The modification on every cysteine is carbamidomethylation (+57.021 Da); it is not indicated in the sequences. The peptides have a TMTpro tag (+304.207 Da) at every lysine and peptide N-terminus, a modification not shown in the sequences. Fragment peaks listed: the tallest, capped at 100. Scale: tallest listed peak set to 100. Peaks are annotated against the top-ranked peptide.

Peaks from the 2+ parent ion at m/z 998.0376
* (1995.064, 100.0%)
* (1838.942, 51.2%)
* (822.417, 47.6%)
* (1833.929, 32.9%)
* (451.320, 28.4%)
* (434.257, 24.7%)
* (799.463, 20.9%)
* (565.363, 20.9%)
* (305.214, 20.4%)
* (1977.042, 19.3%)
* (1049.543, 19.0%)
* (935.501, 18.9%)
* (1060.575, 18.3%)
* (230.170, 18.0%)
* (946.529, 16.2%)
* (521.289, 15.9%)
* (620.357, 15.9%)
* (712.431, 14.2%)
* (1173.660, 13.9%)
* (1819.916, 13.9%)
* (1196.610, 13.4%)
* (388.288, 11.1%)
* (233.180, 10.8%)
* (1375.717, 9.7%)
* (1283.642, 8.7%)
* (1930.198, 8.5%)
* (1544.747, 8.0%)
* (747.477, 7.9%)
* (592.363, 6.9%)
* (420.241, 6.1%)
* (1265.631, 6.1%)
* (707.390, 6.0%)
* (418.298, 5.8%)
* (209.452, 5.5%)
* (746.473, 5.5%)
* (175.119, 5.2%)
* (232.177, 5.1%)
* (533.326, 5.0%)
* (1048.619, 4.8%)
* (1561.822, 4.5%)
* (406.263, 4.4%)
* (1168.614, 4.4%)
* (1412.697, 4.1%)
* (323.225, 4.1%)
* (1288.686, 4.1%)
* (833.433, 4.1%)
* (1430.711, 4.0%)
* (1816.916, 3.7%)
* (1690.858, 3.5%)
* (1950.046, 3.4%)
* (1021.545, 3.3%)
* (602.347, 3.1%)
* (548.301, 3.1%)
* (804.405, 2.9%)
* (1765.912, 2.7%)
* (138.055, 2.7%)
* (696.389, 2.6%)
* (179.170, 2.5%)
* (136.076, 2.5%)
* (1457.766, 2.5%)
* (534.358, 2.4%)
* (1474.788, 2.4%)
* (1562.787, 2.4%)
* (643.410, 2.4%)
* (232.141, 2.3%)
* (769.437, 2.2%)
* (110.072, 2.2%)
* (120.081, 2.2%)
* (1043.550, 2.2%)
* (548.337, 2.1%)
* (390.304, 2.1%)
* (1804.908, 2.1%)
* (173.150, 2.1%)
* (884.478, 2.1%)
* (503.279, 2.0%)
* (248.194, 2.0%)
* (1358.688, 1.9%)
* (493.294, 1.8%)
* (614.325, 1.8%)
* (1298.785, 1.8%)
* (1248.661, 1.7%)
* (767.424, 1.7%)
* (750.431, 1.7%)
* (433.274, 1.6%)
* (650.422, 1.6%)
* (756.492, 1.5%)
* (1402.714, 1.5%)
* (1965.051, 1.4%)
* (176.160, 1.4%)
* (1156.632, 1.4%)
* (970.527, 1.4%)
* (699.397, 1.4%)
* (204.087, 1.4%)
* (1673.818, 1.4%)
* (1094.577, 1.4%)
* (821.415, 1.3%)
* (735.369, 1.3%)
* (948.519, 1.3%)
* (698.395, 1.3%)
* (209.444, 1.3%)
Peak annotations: 451.320 (y1 +K), 565.363 (y2 +N), 712.431 (y3 +F), 799.463 (y4 +S), 946.529 (y5 +F), 1060.575 (y6 +N), 1173.660 (y7 +I), 1288.686 (y8 +D), 1375.717 (y9 +S), 1474.788 (y10 +V), 1561.822 (y11 +S), 434.257 (b1 +E), 521.289 (b2 +S), 620.357 (b3 +V), 707.390 (b4 +S), 822.417 (b5 +D), 935.501 (b6 +I), 1049.543 (b7 +N), 1196.610 (b8 +F), 1283.642 (b9 +S), 1430.711 (b10 +F), 1544.747 (b11 +N), 548.337 (y2-NH3), 1043.550 (y6-NH3), 1156.632 (y7-NH3), 1358.688 (y9-NH3), 1457.766 (y10-NH3), 503.279 (b2-H2O), 602.347 (b3-H2O), 804.405 (b5-H2O), 1265.631 (b9-H2O), 1412.697 (b10-H2O), 406.263 (a1), 493.294 (a2), 592.363 (a3), 1021.545 (a7), 1168.614 (a8), 1402.714 (a10), 1995.064 (parent), 120.081 (imm. F), 305.214 (cleaved tag)
Best match: ESVSDINFSFNK
Confidence: 99%
Other candidates: n/a
Modifications: only the fixed ones
Molecular formula: C77[13C]14H141N17[15N]4O28
Theoretical neutral mass: 1994.0606 Da
Share of listed intensity explained: 62%
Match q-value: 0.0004
Source protein: Leucine-rich repeat-containing protein 40 (LRRC40, A0A9F2WAL4)
Organism: Python bivittatus
Residues whose order the peaks leave open: none

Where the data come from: The sample originates from Python bivittatus. Conditions of this sample: material: heart ventricle tissue; mixed: pooled feeding timepoints (TMT multiplex). The protease used was trypsin. Measured on Q Exactive HF-X. Peaks come from MaxQuant's processed lists, in which most multiply charged fragments are given as 1+.